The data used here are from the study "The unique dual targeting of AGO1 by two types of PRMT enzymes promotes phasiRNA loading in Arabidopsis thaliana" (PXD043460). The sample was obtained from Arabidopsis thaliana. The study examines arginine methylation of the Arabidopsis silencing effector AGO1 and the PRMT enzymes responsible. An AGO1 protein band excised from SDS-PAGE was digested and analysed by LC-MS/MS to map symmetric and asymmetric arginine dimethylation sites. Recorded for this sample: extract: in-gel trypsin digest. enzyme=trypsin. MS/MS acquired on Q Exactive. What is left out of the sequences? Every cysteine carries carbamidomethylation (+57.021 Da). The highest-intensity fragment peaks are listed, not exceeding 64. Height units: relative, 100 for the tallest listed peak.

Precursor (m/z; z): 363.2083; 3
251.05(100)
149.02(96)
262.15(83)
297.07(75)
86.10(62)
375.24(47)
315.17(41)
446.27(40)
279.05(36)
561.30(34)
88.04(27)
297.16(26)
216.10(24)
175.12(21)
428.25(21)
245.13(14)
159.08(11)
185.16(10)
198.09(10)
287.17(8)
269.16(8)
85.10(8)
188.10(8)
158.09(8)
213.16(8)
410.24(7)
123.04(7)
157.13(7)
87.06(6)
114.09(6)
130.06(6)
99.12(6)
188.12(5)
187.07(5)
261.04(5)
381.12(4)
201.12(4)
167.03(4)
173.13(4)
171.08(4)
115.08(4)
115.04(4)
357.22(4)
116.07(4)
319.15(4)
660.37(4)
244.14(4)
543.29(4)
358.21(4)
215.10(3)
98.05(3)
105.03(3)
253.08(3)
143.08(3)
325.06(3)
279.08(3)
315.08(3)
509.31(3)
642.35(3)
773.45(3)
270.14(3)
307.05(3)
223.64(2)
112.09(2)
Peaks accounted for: imm. L/I = 86.10, a1 = 87.06, imm. D = 88.04, imm. R-NH3 = 112.09, y1-NH3 = 158.09, DA-CO internal = 159.08, TV-CO internal = 173.13, y1 = 175.12, VL-CO internal = 185.16, DA internal = 187.07, a2 = 188.10, y3^2+ = 188.12, b2-H2O = 198.09, TV internal = 201.12, VL internal = 213.16, VD internal = 215.10, b2 = 216.10, y4^2+ = 223.64, y2-H2O = 244.14, y2-NH3 = 245.13, y2 = 262.15, a3 = 287.17, b3-H2O = 297.16, b3 = 315.17, y3-H2O = 357.22, y3-NH3 = 358.21, y3 = 375.24, b4-H2O = 410.24, b4 = 428.25, y4 = 446.27, b5-H2O = 509.31, y5-H2O = 543.29, y5 = 561.30, b6 = 642.35, y6 = 660.37, y7 = 773.45
Top candidate: NTVLVDALSR
ID confidence: near certain
Mods: none; Formula: C46H82N14O16; Monoisotopic mass: 1086.6033 Da; Bonds covered: 8 of 9; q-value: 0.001